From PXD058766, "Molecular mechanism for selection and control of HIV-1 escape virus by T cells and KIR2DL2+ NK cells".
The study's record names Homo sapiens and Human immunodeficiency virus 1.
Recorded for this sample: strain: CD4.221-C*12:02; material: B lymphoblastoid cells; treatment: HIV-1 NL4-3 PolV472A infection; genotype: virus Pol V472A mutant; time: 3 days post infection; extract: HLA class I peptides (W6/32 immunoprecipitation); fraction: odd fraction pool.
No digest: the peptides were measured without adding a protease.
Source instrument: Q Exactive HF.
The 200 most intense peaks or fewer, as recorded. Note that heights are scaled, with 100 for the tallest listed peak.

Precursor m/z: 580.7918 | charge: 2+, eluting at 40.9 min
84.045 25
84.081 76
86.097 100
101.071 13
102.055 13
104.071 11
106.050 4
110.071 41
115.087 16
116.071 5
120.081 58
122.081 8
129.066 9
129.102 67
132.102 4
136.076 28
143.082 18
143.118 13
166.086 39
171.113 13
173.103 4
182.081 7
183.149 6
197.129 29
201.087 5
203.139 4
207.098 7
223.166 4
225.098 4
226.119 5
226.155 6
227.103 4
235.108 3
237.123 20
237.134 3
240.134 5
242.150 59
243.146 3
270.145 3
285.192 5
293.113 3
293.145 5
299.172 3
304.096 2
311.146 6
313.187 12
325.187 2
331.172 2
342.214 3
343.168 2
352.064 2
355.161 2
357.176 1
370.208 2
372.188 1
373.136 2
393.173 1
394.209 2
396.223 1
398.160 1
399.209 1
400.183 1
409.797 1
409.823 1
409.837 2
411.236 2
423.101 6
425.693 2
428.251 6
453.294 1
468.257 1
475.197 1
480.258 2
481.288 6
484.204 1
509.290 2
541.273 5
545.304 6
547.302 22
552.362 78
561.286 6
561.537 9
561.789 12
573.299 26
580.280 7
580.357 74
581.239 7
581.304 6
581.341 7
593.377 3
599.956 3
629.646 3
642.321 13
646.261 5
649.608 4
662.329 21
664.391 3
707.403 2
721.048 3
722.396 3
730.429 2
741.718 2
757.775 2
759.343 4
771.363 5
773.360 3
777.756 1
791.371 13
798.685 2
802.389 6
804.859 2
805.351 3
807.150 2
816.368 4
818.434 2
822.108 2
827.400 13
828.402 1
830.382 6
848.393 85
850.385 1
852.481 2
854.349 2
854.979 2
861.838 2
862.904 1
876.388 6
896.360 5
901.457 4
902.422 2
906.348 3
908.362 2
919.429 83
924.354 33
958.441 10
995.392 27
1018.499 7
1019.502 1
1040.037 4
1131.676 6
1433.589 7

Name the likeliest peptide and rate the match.
AAVAGEDGRMIA (99%)

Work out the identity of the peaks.
84.045 -> imm E-H2O; 86.097 -> imm L/I; 102.055 -> imm E; 115.087 -> a2; 143.082 -> b2; 203.139 -> y2; 242.150 -> b3; 285.192 -> a4; 299.172 -> int AVAG; 313.187 -> b4; 342.214 -> a5; 357.176 -> int VAGE; 370.208 -> b5; 373.136 -> int AGED; 547.302 -> y5; 662.329 -> y6; 773.360 -> y7-H2O; 791.371 -> y7; 827.400 -> b9; 828.402 -> b9 M+1; 830.382 -> y8-H2O; 848.393 -> y8; 919.429 -> y9; 958.441 -> b10; 1018.499 -> y10; 1019.502 -> y10 M+1

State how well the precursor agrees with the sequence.
Computed m/z 580.7901, giving +3.0 ppm error.

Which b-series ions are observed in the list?
b2, b3, b4, b5, b9 and b10.